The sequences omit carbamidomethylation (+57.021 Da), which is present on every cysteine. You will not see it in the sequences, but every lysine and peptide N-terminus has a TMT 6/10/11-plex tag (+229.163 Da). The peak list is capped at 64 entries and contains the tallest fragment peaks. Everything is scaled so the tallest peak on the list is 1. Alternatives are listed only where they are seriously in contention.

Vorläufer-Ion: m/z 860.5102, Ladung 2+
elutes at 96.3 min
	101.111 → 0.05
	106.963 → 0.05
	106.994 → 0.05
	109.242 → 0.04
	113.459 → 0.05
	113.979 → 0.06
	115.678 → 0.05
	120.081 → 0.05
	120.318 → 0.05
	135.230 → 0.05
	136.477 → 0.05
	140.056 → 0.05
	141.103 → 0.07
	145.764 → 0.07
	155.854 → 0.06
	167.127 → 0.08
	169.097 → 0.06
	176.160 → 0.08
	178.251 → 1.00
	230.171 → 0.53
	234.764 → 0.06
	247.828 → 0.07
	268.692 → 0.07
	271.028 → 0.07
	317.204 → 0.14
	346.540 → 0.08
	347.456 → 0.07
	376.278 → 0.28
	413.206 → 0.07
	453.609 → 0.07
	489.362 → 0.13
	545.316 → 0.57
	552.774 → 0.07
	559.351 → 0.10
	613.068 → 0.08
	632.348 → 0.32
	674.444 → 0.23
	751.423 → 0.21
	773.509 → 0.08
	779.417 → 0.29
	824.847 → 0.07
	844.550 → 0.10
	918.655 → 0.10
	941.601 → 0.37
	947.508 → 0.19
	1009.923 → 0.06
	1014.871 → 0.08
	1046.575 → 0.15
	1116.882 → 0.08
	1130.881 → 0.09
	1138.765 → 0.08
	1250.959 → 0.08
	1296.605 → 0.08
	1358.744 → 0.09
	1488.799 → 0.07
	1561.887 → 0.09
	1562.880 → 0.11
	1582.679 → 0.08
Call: SIDSFPAVGQIK (0.99)
Modifications: only the fixed ones; Elemental formula: C73[13C]8H132N16[15N]2O22; Precursor error: +5.0 ppm; Bond coverage: 9 of 11; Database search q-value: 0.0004; Source protein: Uncharacterized protein (Dhaf_2778, B8FX83); Taxon: Desulfitobacterium hafniense; Residues whose order the peaks leave open: I2-D3, G9-Q10
Labelled peaks:
- immonium F, 120.081
- whole tag, 230.171
- b1, 317.204
- y1, 376.278
- y2, 489.362
- b3, 545.316
- b4, 632.348
- y4, 674.444
- a5, 751.423
- y5, 773.509
- b5, 779.417
- y6, 844.550
- y7, 941.601
- b7, 947.508
- b8, 1046.575

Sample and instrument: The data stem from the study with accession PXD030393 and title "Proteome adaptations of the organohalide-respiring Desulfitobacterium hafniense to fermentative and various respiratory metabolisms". The sample was prepared from Desulfitobacterium hafniense DCB-2. The sample: strain: DCB-2; material: cells; extract: OFF-Gel peptide fraction; fraction: 04. Proteolytic enzyme: trypsin. Instrument: Orbitrap Fusion Lumos, HCD.